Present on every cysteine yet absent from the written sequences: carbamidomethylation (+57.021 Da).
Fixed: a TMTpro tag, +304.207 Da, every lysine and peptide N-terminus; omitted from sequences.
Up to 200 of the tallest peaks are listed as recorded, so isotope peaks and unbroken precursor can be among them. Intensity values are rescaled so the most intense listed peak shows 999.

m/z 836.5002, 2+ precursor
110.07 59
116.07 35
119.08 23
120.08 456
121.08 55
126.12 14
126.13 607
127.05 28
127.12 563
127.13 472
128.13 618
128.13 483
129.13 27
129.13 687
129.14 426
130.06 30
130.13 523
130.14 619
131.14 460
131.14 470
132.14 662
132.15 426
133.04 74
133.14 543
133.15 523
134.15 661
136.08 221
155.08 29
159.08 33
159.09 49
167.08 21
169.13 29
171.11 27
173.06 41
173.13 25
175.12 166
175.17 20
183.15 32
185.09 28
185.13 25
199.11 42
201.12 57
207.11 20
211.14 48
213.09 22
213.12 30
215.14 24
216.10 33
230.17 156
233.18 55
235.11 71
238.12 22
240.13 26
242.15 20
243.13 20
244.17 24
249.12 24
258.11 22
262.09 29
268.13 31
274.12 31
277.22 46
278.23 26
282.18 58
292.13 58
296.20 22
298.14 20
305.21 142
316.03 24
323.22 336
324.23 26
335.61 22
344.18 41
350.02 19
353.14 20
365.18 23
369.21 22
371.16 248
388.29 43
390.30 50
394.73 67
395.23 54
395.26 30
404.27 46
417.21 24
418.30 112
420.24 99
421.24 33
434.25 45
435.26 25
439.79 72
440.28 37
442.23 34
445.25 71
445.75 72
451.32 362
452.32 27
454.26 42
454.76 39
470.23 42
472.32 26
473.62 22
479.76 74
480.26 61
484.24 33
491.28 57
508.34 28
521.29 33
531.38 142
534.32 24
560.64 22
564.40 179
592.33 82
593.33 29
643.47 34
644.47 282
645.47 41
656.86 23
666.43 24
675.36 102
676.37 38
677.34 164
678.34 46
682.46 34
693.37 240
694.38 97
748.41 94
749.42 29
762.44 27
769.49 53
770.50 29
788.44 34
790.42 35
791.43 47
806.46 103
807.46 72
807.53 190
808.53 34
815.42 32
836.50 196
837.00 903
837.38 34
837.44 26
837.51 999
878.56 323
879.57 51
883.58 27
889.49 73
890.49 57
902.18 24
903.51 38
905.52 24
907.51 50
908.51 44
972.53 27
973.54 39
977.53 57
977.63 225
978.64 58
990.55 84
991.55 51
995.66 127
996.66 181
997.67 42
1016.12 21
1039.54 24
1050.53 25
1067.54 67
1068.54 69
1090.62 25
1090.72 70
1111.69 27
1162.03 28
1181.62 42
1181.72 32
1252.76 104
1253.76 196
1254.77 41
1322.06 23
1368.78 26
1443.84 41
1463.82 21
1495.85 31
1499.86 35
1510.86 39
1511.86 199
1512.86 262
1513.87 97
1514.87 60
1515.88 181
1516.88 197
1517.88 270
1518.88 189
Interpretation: DAADLLSPLALLR (high)
Formula: C69[13C]7H131N17[15N]2O22
Intensity explained: 46%
Cleavages seen: 8 of 12
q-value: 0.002
Protein match: Major facilitator superfamily domain-containing protein 10 (MFSD10, Q14728)
Measured neutral mass: 1670.986 Da
Assigned peaks:
126.12 → tag reporter
126.13 → tag reporter
127.12 → tag reporter
127.13 → tag reporter
128.13 → tag reporter
128.13 → tag reporter
129.13 → tag reporter
129.13 → tag reporter
129.14 → tag reporter
130.13 → tag reporter
130.14 → tag reporter
131.14 → tag reporter
131.14 → tag reporter
132.14 → tag reporter
132.15 → tag reporter
133.14 → tag reporter
133.15 → tag reporter
134.15 → tag reporter
175.12 → y1
305.21 → tag ion
420.24 → b1
421.24 → b1 iso1
472.32 → y4
491.28 → b2
534.32 → a3
677.34 → b4
678.34 → b4 iso1
682.46 → y6
769.49 → y7
770.50 → y7 iso1
790.42 → b5
836.50 → parent^2+
903.51 → b6
972.53 → b7-18
990.55 → b7
991.55 → b7 iso1
995.66 → y9
1181.72 → y11
1252.76 → y12

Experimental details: Species of origin: Homo sapiens. Proteins were cut into peptides with trypsin. Mass spectrometer Orbitrap Exploris 480, fragmentation HCD.